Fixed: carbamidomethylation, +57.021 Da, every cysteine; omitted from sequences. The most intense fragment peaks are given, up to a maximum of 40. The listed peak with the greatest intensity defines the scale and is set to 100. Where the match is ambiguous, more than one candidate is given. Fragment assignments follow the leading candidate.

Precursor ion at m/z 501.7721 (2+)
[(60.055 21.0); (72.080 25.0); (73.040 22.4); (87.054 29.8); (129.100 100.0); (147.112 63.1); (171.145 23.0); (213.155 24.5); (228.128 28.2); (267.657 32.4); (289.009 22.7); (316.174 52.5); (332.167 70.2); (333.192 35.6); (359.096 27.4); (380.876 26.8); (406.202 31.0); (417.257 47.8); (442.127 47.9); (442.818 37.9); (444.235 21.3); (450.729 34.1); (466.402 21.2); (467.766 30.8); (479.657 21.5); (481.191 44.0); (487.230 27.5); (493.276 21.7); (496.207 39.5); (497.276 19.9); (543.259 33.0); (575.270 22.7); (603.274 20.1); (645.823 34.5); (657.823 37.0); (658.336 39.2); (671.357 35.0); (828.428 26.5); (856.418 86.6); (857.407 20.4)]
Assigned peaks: none
ID: unassigned

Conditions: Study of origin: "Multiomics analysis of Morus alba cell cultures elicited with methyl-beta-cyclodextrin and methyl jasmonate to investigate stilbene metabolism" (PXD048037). organism=Morus alba. The sample: material: suspension culture cells; extract: total protein, phenol extraction, tryptic digest; time: 72 h. Enzyme used for proteolysis: trypsin. Instrument and fragmentation method: 6550 iFunnel Q-TOF LC/MS, CID.